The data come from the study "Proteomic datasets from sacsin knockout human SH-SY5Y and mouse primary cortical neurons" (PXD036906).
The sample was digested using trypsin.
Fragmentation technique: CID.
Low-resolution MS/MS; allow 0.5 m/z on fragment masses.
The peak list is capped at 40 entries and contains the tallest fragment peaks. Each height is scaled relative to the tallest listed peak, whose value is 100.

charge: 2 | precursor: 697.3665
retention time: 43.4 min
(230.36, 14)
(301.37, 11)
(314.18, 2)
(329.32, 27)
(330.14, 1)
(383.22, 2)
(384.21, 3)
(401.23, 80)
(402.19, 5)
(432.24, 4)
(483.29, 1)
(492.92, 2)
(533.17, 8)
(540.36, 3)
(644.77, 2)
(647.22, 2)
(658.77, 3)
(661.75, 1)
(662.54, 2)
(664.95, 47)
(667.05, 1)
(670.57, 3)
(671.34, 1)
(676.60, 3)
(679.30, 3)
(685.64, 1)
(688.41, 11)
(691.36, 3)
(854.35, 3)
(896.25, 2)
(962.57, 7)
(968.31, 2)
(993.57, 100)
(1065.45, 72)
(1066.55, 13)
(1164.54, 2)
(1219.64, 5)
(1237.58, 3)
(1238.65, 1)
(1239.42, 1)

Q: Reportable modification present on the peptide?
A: Yes, this peptide carries a TMT 6/10/11-plex tag on the N-terminus.

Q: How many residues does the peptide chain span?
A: Its length is 12 residues.

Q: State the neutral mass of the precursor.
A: That works out to 1392.718 Da: (m/z − 1.00728) × 2.

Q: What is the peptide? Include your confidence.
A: [TMT6plex]-VPGGPGPSDPER
Confidence: secure

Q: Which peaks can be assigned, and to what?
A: 993.57 b9, 401.23 y3, 1065.45 y11, 329.32 b1, 1066.55 y11 isotope, 301.37 a1, 688.41 parent-H2O++, 533.17 y11++, 402.19 y3 isotope, 1219.64 b11, 384.21 y3-NH3, 540.36 b4, 854.35 y8, 383.22 y3-H2O, 483.29 b3

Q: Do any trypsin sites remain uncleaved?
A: Missed sites: 0.

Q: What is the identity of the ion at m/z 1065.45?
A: Identity of m/z 1065.45: y11 - the last 11 residues (PGGPGPSDPER), charge 1+.

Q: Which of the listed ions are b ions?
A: b1, b3, b4, b9 and b11.